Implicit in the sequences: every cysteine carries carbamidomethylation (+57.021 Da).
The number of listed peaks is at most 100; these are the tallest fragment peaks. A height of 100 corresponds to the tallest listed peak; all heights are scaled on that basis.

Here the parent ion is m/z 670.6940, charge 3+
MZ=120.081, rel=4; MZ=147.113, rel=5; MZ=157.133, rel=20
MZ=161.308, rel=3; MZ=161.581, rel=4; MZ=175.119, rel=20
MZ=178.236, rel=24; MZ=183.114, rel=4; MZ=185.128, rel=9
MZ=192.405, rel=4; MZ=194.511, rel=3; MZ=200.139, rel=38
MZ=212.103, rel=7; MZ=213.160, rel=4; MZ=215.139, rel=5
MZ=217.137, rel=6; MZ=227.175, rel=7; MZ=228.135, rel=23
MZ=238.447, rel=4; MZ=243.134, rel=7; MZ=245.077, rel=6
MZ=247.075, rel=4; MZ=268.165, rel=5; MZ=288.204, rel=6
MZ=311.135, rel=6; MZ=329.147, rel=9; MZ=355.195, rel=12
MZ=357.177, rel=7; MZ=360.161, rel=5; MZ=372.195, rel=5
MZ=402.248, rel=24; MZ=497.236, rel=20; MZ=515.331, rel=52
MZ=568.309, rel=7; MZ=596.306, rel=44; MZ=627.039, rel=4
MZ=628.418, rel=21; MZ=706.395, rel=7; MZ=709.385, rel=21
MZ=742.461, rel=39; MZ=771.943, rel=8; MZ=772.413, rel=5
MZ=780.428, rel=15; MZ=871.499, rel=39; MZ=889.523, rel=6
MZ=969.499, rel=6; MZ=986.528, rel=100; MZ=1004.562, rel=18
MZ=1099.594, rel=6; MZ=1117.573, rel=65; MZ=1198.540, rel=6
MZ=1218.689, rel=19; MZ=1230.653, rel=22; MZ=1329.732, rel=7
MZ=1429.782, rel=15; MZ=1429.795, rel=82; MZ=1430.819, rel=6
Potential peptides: {"LAPGSSPAVLMDENLLNLR": "99%"}
Modified residues: none
Formula: C87H148N24O28S
Error: -0.7 ppm
Bonds covered: 12 of 18
Precursor neutral mass: 2009.060 Da
Peaks accounted for: 157.133 a2 | 175.119 y1 | 185.128 b2 | 200.139 int. NL-CO | 213.160 int. VL | 227.175 int. LL | 228.135 int. NL | 245.077 int. DE | 247.075 int. MD | 268.165 int. PAV | 288.204 y2 | 329.147 int. PGSS | 357.177 int. ENL | 360.161 int. LMD | 402.248 y3 | 497.236 int. PGSSPA | 515.331 y4 | 628.418 y5 | 742.461 y6 | 780.428 b9 | 871.499 y7 | 969.499 y8-NH3 | 986.528 y8 | 1117.573 y9 | 1230.653 y10 | 1329.732 y11

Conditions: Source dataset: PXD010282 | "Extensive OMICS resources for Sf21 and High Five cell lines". Species listed for the study: Spodoptera frugiperda and Trichoplusia ni. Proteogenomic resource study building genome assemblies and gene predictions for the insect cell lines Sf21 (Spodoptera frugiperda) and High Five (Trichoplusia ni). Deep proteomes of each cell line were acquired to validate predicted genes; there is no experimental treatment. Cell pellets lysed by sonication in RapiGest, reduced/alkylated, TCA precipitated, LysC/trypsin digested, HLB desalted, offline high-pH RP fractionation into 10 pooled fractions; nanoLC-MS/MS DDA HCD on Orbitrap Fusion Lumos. enzyme=trypsin. Fragment peaks have been charge-reduced to 1+ wherever their charge could be determined.